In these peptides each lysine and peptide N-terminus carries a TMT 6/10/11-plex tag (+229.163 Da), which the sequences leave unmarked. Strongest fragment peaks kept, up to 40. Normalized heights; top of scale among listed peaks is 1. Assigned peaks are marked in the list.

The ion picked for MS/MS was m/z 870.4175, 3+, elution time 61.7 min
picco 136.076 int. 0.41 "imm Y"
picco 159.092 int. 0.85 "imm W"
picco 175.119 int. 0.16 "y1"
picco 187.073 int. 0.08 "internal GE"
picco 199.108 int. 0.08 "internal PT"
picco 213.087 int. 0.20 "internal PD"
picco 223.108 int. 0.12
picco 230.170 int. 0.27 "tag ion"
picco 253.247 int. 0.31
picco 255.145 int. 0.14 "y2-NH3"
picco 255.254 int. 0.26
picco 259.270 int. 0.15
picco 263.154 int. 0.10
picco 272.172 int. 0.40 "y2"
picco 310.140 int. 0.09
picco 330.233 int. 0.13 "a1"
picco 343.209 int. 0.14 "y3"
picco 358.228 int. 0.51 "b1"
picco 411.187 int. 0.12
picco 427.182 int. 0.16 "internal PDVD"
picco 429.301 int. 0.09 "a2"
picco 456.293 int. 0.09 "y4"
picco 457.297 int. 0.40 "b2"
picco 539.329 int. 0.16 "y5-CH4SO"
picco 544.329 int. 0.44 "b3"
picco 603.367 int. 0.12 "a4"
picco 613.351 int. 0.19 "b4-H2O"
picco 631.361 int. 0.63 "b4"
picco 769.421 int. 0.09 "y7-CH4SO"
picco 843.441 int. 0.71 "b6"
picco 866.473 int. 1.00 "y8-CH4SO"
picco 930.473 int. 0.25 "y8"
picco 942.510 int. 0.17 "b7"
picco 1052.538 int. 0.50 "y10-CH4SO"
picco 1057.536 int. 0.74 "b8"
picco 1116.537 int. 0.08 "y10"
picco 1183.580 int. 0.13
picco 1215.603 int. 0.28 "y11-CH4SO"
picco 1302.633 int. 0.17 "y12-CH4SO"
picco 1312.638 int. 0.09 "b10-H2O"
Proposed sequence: QVSSPDVDWSYGEPTEM[Oxidation]LAPR, probability 99%
Mods: oxidation on M17
Elemental formula: C111[13C]4H174N27[15N]O39S
Monoisotopic mass: 2608.2318 Da
Precursor mass error: -0.4 ppm
Bond coverage: 13 of 20
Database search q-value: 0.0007
From protein: Sucrose-phosphate synthase (KIW84_041248, A0A9D4X7K4)
Protein positions: 226-246
Taxon: Pisum sativum
Observed mass: 2608.231 Da

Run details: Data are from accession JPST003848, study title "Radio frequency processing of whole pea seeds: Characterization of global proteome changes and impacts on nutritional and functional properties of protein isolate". The biological source of the sample is Lathyrus oleraceus subsp. oleraceus. Proteolysis: trypsin. The peptides were measured on Q Exactive.